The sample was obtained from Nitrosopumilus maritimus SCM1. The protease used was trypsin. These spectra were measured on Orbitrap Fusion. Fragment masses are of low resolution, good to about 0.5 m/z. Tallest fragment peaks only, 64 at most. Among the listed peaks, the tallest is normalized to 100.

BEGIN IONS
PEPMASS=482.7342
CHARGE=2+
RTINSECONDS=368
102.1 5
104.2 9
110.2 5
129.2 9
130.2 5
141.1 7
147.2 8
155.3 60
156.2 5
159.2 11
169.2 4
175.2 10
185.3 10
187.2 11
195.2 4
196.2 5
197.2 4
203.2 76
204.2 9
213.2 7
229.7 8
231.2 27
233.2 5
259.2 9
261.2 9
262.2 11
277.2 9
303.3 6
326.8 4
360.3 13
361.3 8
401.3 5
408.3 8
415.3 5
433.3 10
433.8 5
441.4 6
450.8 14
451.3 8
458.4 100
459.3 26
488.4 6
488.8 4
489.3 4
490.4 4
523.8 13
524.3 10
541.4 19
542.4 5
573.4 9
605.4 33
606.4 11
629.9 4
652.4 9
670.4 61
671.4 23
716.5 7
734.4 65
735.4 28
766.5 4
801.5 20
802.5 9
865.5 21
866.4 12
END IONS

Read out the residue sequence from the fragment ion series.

The precursor at m/z 482.7342, charge 2+, has a neutral mass of 963.454 Da.

From a start of water plus a proton (19.018), the y ions read from the C-terminal end:
y1 175.2: +156.2 = R
y2 262.2: +87.0 = S
y3 361.3: +99.1 = V
y4 458.4: +97.1 = P
y5 605.4: +147.0 = possibly F, or M(+15.99)
y6 734.4: +129.0 = E
y7 865.5: +131.1 = M
Step from the last y ion to MH+: 99.0 = V

For the b series, read from the N-terminus and start from a proton (1.007):
b2 231.2: +230.2 = possibly D + D, or E + T, or M + V (order not shown)
b3 360.3: +129.1 = E

From these steps alone: VME[147.0 Da]PVSR.

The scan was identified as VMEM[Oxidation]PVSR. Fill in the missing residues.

- M[Oxidation]: calculated 147.035, observed 147.0
Total: 963.452 Da calculated, 963.454 Da from the precursor.

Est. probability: 99%
Ion assignments:
- 104.2: imm(M)
- 175.2: y1
- 203.2: a2
- 213.2: b2-H2O
- 229.7: y4++
- 231.2: b2
- 262.2: y2
- 303.3: y5++
- 360.3: b3
- 361.3: y3
- 433.3: y7++
- 441.4: y4-NH3
- 458.4: y4
- 459.3: y4 isotope
- 605.4: y5
- 606.4: y5 isotope
- 716.5: y6-H2O
- 734.4: y6
- 735.4: y6 isotope
- 865.5: y7
- 866.4: y7 isotope